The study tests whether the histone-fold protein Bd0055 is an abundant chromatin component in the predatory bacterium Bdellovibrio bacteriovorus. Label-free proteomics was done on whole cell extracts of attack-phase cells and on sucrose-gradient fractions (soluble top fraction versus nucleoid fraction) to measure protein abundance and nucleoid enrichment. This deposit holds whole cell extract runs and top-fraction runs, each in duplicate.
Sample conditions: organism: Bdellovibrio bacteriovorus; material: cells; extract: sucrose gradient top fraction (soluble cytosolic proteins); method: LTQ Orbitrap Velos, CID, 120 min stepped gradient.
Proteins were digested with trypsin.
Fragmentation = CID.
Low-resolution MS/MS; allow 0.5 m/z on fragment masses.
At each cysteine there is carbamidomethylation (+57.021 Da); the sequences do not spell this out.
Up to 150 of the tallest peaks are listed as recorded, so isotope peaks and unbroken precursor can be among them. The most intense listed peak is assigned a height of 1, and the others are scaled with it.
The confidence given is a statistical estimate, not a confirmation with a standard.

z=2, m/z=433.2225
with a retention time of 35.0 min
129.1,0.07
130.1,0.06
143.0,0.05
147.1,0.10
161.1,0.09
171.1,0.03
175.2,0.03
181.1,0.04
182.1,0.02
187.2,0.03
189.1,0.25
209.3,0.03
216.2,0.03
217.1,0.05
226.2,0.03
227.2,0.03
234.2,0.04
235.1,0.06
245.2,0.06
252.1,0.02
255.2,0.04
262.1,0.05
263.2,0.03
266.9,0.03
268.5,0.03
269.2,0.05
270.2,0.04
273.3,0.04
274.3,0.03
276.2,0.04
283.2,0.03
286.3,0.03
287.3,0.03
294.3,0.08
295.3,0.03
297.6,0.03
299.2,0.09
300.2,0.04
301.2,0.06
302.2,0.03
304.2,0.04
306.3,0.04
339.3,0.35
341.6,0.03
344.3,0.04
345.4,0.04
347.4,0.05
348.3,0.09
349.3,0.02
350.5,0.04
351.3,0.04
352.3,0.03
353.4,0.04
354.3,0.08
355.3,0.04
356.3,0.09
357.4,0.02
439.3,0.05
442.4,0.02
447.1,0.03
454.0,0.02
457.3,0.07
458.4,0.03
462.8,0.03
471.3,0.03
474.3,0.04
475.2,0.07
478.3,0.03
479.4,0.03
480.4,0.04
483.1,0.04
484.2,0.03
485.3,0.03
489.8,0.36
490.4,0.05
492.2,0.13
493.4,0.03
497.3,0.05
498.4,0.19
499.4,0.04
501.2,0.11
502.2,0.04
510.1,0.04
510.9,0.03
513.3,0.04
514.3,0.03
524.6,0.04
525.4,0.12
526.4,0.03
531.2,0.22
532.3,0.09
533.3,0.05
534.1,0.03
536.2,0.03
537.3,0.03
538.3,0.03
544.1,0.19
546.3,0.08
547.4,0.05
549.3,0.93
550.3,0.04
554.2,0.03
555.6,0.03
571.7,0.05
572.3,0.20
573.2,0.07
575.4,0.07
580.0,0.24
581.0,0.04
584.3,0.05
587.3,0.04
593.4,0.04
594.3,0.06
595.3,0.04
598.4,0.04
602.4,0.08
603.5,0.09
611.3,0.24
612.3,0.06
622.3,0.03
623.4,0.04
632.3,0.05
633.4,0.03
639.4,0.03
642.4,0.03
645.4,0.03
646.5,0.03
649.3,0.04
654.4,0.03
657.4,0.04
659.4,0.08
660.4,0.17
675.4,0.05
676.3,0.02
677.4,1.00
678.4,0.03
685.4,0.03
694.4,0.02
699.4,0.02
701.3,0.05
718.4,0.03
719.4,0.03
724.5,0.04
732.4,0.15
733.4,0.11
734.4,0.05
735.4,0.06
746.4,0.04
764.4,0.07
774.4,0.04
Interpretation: TSQGTPFK, near certain
Formula: C38H60N10O13; Monoisotopic mass: 864.4341 Da; Share of listed intensity explained: 36%; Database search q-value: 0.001; Protein match: Xanthine dehydrogenase molybdopterin binding subunit (B9G79_06135, A0A1Z3N6T1); Location: 613-620; Protein's organism: Bdellovibrio bacteriovorus
What each peak is: y6 677.4, y5 549.3, y6²⁺ 339.3, b2 189.1, b6 572.3, y6-NH3 660.4, y4 492.2, y1 147.1, b3-H2O 299.2, a2 161.1, y2 294.3, y6-H2O 659.4, y7 764.4, b6 isotope 573.2, b7-H2O 701.3, y5 isotope 550.3, y4 isotope 493.4, b2-H2O 171.1, b7 719.4, y6 isotope 678.4